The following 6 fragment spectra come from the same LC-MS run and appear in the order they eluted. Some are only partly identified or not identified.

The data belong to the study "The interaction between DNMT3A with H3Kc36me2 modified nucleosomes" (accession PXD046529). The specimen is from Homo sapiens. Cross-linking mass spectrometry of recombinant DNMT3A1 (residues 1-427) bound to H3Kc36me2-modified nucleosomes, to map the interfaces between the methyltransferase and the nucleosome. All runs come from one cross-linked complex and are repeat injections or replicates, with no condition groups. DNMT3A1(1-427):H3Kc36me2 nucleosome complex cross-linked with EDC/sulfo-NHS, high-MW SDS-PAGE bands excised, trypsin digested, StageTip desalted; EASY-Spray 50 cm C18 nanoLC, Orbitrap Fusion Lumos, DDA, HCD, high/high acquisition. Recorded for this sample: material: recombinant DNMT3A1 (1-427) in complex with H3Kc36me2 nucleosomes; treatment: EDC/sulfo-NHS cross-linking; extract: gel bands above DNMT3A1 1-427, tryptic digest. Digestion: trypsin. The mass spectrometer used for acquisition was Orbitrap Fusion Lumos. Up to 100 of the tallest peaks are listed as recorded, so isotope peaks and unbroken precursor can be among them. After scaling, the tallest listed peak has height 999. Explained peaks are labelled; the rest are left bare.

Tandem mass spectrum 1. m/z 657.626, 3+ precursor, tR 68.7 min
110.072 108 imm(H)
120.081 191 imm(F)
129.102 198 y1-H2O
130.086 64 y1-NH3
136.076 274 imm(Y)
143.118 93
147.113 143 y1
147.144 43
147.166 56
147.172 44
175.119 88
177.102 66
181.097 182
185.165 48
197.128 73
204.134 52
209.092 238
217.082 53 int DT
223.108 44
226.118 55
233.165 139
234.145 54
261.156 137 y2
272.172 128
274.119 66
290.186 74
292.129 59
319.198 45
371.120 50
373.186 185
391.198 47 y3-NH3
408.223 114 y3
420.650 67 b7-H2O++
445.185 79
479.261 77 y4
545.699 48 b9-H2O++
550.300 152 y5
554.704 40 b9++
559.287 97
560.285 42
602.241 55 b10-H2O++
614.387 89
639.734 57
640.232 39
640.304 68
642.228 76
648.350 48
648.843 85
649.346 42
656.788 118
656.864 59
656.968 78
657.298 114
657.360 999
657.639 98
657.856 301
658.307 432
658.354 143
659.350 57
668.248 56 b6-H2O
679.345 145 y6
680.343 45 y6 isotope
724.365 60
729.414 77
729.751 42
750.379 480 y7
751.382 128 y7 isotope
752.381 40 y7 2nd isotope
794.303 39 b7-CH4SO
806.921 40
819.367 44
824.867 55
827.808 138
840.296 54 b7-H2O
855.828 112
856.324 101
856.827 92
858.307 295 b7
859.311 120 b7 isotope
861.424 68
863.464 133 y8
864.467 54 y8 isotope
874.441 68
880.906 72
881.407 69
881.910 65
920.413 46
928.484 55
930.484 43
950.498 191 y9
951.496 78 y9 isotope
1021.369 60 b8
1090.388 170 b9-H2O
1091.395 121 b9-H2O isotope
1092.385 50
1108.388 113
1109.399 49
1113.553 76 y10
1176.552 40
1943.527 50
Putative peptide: HM[Oxidation]NADTD[Carbamidomethyl]YSIAEAAFNK (confidence 0.55); HM[Oxidation]NAD[Carbamidomethyl]TDYSIAEAAFNK (confidence 0.15)
Positional isomers that this scan does not fully resolve.

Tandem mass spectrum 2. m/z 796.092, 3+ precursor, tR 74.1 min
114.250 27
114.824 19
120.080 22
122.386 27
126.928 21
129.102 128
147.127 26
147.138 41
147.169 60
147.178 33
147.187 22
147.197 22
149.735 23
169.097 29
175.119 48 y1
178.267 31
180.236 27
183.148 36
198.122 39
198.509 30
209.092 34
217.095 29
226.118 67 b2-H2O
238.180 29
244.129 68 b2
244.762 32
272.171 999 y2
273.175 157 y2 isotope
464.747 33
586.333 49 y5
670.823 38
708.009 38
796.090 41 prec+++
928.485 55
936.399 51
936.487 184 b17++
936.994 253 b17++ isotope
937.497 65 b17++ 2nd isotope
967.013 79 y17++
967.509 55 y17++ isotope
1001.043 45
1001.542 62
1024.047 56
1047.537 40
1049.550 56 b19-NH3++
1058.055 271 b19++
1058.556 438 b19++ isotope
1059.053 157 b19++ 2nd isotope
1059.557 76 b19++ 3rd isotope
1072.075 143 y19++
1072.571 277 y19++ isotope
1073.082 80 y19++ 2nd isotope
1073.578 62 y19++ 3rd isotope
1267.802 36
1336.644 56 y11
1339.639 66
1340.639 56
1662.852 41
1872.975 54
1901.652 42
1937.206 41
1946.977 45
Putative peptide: DKPLGAVALK[Carbamidomethyl]SYEEELAKDPR (confidence 0.35)

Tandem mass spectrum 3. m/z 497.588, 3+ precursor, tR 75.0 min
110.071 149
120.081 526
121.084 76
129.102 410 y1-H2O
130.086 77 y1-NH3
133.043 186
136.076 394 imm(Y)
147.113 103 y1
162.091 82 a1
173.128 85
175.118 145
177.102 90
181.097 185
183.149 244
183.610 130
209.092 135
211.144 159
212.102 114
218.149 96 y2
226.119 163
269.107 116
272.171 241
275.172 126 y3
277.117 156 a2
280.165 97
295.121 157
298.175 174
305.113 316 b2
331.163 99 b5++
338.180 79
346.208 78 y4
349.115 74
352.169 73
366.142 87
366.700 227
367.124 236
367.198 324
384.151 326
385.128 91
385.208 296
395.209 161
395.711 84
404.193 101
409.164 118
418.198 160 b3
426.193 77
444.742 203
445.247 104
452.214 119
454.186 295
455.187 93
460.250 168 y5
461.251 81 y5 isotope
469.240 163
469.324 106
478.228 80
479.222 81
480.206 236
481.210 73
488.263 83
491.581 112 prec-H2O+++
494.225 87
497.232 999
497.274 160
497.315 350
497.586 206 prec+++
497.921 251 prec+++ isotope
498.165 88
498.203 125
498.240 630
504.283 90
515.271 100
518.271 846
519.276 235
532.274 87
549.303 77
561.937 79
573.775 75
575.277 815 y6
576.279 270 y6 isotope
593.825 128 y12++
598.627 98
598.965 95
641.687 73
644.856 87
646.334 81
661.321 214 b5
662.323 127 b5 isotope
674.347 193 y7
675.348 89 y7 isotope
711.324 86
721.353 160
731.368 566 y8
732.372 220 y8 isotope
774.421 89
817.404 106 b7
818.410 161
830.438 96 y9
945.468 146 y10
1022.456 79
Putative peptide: [Delta:H(2)C(2)]-YDIKDVGVDNAGAK (confidence 0.85)
Cleavages seen: 12 of 13
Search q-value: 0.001
Residues the ladder does not order: Y1-D2

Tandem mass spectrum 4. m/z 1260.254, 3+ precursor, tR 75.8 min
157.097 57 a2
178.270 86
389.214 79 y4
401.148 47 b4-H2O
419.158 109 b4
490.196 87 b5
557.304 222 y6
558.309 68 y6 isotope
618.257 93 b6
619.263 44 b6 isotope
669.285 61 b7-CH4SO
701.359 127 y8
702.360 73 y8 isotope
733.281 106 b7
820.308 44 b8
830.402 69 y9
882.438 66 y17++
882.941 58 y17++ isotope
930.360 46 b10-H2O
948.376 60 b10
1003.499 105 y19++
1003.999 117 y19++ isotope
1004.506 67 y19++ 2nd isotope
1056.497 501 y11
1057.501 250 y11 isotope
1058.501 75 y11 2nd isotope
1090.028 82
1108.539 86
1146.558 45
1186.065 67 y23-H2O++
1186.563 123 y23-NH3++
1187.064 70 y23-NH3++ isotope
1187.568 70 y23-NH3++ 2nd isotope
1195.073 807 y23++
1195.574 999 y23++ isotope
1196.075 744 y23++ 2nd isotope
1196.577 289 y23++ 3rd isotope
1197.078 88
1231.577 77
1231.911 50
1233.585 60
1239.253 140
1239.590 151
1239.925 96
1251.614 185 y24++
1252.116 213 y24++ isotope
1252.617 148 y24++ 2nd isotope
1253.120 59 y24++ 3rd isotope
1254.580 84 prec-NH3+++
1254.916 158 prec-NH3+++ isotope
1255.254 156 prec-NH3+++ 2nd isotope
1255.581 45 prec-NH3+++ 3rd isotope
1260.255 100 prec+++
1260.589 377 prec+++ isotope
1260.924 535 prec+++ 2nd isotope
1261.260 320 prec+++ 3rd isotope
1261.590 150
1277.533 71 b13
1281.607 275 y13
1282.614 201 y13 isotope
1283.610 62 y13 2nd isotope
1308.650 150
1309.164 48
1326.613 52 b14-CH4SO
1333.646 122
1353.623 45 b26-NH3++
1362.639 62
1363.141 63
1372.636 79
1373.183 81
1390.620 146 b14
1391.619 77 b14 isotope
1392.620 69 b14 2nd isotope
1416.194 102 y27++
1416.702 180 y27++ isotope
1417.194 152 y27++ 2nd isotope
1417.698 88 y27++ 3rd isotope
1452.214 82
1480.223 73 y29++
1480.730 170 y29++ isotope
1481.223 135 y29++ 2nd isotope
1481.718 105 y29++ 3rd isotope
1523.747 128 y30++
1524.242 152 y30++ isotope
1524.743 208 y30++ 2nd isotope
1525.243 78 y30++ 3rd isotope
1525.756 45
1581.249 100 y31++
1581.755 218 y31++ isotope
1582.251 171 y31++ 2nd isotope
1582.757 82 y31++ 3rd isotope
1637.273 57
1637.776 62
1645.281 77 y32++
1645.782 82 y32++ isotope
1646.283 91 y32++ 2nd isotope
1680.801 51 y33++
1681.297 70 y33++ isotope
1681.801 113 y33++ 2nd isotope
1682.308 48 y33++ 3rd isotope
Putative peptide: SPSM[Oxidation]AQDSGASELLPNGDLEKRSE[Dehydrated]PQPEEGSPAGGQK (confidence 0.50); SPSM[Oxidation]AQDSGASELLPNGDLEKRS[Dehydrated]EPQPEEGSPAGGQK (confidence 0.35)
Positional isomers that this scan does not fully resolve.

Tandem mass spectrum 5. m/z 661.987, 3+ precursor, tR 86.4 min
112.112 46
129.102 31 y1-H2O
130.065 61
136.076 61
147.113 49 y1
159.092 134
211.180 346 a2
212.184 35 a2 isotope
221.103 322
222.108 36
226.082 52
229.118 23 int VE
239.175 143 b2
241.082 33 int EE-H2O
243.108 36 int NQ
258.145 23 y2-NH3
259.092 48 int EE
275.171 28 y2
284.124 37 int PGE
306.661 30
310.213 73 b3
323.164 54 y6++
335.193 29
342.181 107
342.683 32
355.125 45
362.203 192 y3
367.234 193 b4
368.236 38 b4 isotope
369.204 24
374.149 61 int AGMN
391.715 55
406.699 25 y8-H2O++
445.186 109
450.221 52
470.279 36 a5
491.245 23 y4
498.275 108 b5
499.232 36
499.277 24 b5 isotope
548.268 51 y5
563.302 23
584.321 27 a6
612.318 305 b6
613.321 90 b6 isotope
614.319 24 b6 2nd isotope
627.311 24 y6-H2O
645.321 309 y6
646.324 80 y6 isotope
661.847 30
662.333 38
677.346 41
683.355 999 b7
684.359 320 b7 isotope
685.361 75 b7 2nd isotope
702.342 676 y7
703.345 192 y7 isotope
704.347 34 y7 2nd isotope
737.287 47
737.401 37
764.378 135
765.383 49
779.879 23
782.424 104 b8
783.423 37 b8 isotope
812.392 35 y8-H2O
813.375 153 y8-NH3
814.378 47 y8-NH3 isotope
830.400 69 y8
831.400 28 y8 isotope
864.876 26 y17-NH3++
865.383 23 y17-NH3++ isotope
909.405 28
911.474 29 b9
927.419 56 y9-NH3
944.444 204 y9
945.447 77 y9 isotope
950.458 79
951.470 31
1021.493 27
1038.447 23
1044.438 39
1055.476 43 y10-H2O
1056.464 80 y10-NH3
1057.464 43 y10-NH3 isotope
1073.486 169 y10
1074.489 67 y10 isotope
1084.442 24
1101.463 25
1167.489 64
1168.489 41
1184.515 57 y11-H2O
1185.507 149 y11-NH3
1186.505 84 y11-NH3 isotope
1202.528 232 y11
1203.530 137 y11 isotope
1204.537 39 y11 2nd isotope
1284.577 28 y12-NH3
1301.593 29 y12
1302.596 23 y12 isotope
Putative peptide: [Delta:H(2)C(2)]-VIAGMNAVEENQGPGESQK (confidence 0.85)
Cleavages seen: 17 of 18
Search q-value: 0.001
Residues the ladder does not order: V1-I2

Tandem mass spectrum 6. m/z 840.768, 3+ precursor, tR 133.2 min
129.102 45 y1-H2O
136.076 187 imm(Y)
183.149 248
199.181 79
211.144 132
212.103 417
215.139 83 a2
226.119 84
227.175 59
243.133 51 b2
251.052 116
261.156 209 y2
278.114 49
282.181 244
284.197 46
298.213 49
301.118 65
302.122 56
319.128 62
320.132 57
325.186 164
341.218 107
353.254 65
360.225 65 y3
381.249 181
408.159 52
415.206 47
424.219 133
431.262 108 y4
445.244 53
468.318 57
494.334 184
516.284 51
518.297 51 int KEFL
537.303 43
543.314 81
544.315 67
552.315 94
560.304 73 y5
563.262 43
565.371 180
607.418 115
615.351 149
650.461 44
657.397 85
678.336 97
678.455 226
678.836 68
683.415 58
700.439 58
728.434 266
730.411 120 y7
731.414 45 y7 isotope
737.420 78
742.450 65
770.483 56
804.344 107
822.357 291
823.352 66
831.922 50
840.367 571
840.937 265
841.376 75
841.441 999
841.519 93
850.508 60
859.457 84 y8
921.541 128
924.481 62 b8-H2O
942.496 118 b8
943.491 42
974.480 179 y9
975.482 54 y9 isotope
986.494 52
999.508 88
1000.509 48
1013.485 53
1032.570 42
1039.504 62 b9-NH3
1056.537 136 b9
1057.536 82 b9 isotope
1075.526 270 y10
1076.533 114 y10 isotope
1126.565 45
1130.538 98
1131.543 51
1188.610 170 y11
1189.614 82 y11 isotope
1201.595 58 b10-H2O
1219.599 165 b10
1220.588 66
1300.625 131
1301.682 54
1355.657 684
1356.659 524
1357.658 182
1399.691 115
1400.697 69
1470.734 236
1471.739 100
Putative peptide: ELAKEFLE[Dehydrated]NYLLTDEGLEAVNK (confidence 0.40); ELAKE[Dehydrated]FLENYLLTDEGLEAVNK (confidence 0.40); E[Dehydrated]LAKEFLENYLLTDEGLEAVNK (confidence 0.05)
Positional isomers that this scan does not fully resolve.